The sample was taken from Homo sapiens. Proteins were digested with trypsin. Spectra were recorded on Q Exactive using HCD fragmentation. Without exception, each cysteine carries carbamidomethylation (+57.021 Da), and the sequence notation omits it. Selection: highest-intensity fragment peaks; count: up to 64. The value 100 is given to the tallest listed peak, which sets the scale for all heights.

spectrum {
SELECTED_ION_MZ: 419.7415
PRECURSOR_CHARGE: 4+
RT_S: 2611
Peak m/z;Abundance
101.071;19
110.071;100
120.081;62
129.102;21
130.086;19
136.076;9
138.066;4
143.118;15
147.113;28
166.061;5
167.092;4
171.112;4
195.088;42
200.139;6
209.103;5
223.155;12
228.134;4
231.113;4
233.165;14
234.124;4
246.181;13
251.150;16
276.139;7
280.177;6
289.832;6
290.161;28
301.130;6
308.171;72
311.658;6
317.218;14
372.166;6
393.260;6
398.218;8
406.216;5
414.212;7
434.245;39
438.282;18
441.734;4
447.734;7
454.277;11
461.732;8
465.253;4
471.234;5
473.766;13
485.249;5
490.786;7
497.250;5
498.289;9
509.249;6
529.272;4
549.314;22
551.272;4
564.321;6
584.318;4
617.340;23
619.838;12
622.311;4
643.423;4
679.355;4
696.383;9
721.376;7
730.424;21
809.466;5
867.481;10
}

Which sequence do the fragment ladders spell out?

Neutral mass 1674.937 Da (precursor m/z 419.7415, 4+).

The y series goes from the C-terminus, and its starting value is water plus a proton (19.018):
y1 147.113: +128.095 = K
y2 246.181: +99.068 = V
y3 317.218: +71.037 = A
y4 454.277: +137.059 = H
y5 617.340: +163.063 = Y
y6 730.424: +113.084 = L/I
y7 867.481: +137.057 = H
Last y ion to MH+: 808.46 = a gap (residues unknown)

Reading the b ions from the N-terminus, with a proton (1.007) as the start:
b2 195.088: +194.081 = a mass that would fit G + H
b3 308.171: +113.083 = L/I
b5 549.314: +241.143 = a mass that would fit L/I + Q
b6 696.383: +147.069 = F
b7 809.466: +113.083 = L/I

Putting the steps together: (194.081 Da)L(241.143 Da)FLHLYHAVK. This is not a full sequence. L is written for L/I.

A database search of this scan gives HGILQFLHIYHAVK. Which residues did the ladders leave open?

194.081 = HG (calculated 194.080)
241.143 = LQ (calculated 241.143)
The peptide's calculated mass is 1674.936 Da.

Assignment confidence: 99%
Peak annotations: 101.071 is imm. Q | 110.071 is imm. H | 120.081 is imm. F | 129.102 is y(1)-H2O | 130.086 is y(1)-NH3 | 136.076 is imm. Y | 143.118 is internal GI-CO | 147.113 is y(1) | 167.092 is a(2) | 171.112 is internal GI | 195.088 is b(2) | 209.103 is internal HA | 223.155 is internal LH-CO | 246.181 is y(2) | 251.150 is internal LH | 280.177 is a(3) | 289.832 is y(7) 3+ | 290.161 is b(3)-H2O | 301.130 is internal YH | 308.171 is b(3) | 317.218 is y(3) | 372.166 is internal YHA | 398.218 is internal FLH | 414.212 is internal HIY | 434.245 is y(7) 2+ | 454.277 is y(4) | 465.253 is b(8)-NH3 2+ | 471.234 is internal YHAV | 473.766 is b(8) 2+ | 485.249 is internal IYHA | 490.786 is y(8) 2+ | 549.314 is b(5) | 551.272 is internal HIYH | 564.321 is y(9) 2+ | 617.340 is y(5) | 619.838 is y(10)-NH3 2+ | 679.355 is b(6)-NH3 | 696.383 is b(6) | 730.424 is y(6) | 809.466 is b(7) | 867.481 is y(7)